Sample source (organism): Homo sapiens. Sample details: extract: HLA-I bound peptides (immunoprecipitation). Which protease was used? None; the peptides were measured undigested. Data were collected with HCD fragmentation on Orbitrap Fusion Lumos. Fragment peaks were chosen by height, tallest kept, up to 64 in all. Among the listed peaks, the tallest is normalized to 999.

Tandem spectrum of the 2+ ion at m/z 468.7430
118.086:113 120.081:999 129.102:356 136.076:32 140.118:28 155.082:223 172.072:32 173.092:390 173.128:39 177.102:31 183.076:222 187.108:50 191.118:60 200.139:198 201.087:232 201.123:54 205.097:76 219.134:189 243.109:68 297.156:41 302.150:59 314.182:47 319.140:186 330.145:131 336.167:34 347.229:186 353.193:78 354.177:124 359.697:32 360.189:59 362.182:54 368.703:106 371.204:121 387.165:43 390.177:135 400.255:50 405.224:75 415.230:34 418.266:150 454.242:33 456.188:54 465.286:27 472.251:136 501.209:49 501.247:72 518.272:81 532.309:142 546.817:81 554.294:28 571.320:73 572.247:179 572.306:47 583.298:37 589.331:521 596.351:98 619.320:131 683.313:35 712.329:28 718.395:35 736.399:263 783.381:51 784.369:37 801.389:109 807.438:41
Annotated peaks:
118.086: y_1
219.134: y_2
347.229: y_3
418.266: y_4
532.309: y_5
589.331: y_6
736.399: y_7
368.703: y_7^2
807.438: y_8
201.087: b_2
201.123: y_2-H2O
400.255: y_4-H2O
571.320: y_6-H2O
572.306: y_6-NH3
718.395: y_7-H2O
359.697: y_7-H2O^2
360.189: y_7-NH3^2
183.076: b_2-H2O
330.145: b_3-H2O
387.165: b_4-H2O
501.209: b_5-H2O
572.247: b_6-H2O
801.389: b_8-H2O
173.092: a_2
172.072: internal GN
177.102: internal FG-CO
200.139: internal AK
205.097: internal FG
243.109: internal GNA
314.182: internal NAK
319.140: internal FGN
371.204: internal GNAK
390.177: internal AFGN
415.230: internal NAKT
120.081: imm F
ID: EAFGNAKTV [0.99]
PTMs: none
Elemental formula: C41H65N11O14
Theoretical neutral mass: 935.4712 Da
Precursor mass error: +0.2 ppm
Share of listed intensity explained: 71%
Cleavages seen: 8 of 8
Measured neutral mass: 935.471 Da